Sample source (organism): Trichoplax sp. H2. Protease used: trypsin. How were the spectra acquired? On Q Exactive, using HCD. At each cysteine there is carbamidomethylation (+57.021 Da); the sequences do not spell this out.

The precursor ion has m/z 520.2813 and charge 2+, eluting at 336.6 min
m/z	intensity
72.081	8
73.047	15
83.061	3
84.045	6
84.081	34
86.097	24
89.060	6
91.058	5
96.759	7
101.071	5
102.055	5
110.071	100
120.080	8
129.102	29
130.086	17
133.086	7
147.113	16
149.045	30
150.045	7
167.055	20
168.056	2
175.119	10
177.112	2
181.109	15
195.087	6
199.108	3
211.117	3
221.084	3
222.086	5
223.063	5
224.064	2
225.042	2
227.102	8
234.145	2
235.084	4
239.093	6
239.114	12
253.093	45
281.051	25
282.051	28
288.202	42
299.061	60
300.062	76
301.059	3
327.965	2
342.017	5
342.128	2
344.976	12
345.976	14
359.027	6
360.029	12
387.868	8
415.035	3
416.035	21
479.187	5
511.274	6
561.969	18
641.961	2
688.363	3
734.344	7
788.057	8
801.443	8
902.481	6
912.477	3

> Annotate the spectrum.
110.071 immonium H; 288.202 y2; 86.097 immonium L/I; 239.114 b2; 175.119 y1; 72.081 immonium V; 801.443 y7; 734.344 b7-H2O; 511.274 prec-H2O^2; 902.481 y8; 688.363 y6; 211.117 a2

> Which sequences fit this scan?
HTIAVDDIR (0.99)